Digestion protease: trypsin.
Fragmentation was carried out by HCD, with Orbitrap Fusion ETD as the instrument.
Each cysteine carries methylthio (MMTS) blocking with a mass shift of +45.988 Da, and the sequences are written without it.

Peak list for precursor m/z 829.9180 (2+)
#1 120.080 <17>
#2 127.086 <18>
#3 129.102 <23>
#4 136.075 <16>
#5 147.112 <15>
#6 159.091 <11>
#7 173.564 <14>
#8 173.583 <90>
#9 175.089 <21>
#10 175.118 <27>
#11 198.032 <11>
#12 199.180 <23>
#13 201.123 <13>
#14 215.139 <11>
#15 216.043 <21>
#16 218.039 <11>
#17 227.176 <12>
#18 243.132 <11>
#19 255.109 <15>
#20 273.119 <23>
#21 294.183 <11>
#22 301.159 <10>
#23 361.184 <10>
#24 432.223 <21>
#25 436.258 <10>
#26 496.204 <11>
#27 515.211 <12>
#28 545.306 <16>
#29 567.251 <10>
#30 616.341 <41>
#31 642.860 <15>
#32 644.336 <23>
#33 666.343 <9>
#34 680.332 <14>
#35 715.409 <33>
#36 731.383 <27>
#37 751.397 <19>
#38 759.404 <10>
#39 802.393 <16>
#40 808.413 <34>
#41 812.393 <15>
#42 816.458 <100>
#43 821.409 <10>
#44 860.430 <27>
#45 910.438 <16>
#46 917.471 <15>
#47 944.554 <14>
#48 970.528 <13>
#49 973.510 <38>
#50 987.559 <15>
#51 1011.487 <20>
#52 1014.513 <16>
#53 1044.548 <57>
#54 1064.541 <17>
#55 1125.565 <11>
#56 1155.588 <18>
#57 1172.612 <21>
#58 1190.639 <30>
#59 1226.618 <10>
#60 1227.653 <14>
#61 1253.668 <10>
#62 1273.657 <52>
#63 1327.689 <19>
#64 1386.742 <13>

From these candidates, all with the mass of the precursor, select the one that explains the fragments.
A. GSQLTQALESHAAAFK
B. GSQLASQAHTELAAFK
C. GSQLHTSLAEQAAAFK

A.

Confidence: 0.90
Interpreted peaks: 120.080 is immonium F, 129.102 is y1-H2O, 147.112 is y1, 255.109 is b3-H2O, 273.119 is b3, 294.183 is y2, 436.258 is y4, 731.383 is y7, 821.409 is parent-NH3++, 860.430 is y8, 973.510 is y9, 1044.548 is y10, 1155.588 is y11-NH3, 1172.612 is y11, 1273.657 is y12, 1386.742 is y13